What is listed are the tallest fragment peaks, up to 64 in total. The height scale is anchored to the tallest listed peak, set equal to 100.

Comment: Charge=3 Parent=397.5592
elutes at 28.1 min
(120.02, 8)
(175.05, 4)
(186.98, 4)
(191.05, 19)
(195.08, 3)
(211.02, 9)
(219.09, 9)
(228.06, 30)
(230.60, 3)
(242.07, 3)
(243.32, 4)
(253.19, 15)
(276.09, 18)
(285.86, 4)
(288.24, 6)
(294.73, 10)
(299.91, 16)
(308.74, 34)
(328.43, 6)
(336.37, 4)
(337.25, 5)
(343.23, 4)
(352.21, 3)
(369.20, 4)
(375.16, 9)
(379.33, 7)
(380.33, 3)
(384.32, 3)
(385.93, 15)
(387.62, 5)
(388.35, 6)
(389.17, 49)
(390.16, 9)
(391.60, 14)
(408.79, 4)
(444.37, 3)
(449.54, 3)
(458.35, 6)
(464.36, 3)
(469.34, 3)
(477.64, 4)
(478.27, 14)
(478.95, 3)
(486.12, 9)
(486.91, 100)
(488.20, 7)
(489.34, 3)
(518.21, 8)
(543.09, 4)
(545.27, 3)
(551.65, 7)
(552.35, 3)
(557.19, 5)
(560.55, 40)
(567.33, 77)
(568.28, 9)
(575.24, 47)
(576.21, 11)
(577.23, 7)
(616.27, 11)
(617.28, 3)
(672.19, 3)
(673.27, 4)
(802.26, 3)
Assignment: AFRLQGELTR
Match confidence: secure, 99%
Runners-up: nothing close
Mods: none
Theoretical neutral mass: 1189.6568 Da
Precursor mass error: -0.8 ppm
Bonds covered: 9 of 9
Precursor neutral mass: 1189.656 Da
Assignments: y(1) at 175.05; y(2) at 276.09; y(3) at 389.17; y(4) at 518.21; y(5) at 575.24; y(5) 2+ at 288.24; y(6) 2+ at 352.21; y(7) 2+ at 408.79; y(8) 2+ at 486.91; y(9) 2+ at 560.55; b(2) at 219.09; b(3) at 375.16; b(4) at 488.20; b(5) at 616.27; b(5) 2+ at 308.74; b(6) at 673.27; b(6) 2+ at 337.25; b(7) at 802.26; b(8) 2+ at 458.35; a(2) at 191.05; y(8)-NH3 2+ or y(8)-H2O 2+ at 478.27; precursor-H2O 3+ at 391.60; imm. F at 120.02; y(3) M+1 at 390.16; y(5) M+1 at 576.21; b(5) M+1 at 617.28

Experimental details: Sample details: run type: standard; material: synthetic tryptic peptide pool. These are CID spectra acquired on Orbitrap Fusion ETD. Fragment tolerance: 0.5 m/z. The sample consists of synthetic peptides.